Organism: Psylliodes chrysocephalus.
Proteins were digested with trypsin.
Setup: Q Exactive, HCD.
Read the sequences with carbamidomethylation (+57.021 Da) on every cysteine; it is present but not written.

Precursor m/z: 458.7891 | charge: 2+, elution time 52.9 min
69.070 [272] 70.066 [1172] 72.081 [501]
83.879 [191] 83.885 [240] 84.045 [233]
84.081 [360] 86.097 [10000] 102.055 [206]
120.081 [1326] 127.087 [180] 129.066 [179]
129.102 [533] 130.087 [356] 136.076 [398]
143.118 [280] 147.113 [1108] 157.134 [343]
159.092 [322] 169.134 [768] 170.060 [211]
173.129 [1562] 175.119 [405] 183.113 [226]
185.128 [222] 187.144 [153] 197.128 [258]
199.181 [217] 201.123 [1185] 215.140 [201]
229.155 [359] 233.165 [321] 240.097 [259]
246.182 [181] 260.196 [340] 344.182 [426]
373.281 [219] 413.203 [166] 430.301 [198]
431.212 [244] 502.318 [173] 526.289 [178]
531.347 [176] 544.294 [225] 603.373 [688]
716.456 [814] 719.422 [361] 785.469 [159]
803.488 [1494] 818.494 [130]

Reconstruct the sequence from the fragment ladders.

The precursor at m/z 458.7891 with charge 2+ has a neutral mass of 915.564 Da.

y series read C-terminus first; origin at water plus a proton (19.018):
y1 147.113: +128.095 = K
y2 260.196: +113.083 = L/I
y3 373.281: +113.085 = L/I
y5 603.373: +230.092 = a gap that could be E + T, or M + V
y6 716.456: +113.083 = L/I
y7 803.488: +87.032 = S
From the last y ion to the whole peptide (MH+): 113.08 = L/I

Take a proton (1.007) as the start and read the b series from the N-terminus:
b2 201.123: +200.116 = a gap that could be L/I + S, or T + V
b(n) 544.294: +343.171 = a gap, not read here
MH+ minus water minus the last b ion: 354.27 = a gap, not read here

Together the steps give LSL[230.092 Da]LLK, with each open stretch written as its mass. L = Leu or Ile.

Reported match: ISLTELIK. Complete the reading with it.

- TE: calculated 230.090, observed 230.092
Total: 915.564 Da calculated, 915.564 Da from the precursor.

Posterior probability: 99%
Matched peaks: immonium E-H2O 84.045, immonium K-NH3 84.081, immonium L/I 86.097, immonium E 102.055, y(1)-H2O 129.102, y(1)-NH3 130.087, y(1) 147.113, a(2) 173.129, b(2)-H2O 183.113, internal-LT-CO 187.144, internal-LT-H2O 197.128, b(2) 201.123, internal-LT 215.140, y(2) 260.196, internal-LTE 344.182, y(3) 373.281, internal-SLTE 431.212, b(5)-H2O 526.289, b(5) 544.294, y(5) 603.373, y(6) 716.456, y(7)-H2O 785.469, y(7) 803.488